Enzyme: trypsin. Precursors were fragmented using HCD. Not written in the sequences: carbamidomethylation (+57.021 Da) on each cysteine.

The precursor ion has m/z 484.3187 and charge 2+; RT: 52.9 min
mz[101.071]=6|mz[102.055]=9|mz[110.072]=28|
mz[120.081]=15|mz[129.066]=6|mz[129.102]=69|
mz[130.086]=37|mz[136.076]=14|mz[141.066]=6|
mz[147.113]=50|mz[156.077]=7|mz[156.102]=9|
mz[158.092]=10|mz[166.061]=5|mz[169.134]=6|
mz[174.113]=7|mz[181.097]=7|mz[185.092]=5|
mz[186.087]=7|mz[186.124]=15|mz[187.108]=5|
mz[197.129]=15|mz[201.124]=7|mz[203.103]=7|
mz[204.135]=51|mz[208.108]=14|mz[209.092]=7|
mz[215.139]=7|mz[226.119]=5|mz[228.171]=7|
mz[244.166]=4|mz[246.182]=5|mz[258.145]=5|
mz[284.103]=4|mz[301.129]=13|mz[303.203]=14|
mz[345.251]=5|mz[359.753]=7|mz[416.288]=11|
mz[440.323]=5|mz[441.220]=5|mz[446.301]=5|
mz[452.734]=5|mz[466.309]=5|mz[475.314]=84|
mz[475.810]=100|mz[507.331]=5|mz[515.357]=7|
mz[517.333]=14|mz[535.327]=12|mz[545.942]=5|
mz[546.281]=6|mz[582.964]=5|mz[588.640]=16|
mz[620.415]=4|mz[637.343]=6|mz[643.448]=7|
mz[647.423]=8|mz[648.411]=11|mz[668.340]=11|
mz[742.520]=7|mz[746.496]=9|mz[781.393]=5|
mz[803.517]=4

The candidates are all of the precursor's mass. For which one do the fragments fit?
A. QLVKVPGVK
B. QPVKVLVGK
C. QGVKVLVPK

QPVKVLVGK, candidate B. b and y ion matches: 3 for A, 8 for B and 3 for C.

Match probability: 99%
What each peak is:
ion	m/z
y1	147.113
y2	204.135
y3	303.203
y4	416.288
y5	515.357
y6	643.448
y7	742.520
b2	226.119
y1-H2O	129.102
y1-NH3	130.086
y2-H2O	186.124
y2-NH3	187.108
b2-H2O	208.108
b2-NH3	209.092
b5-NH3	535.327
b6-H2O	647.423
b6-NH3	648.411
b7-H2O	746.496
b8-H2O	803.517
a1	101.071
p-H2O++	475.314
p-NH3++	475.810
int PV-CO	169.134
int PV	197.129
int VK	228.171
int VKVL	440.323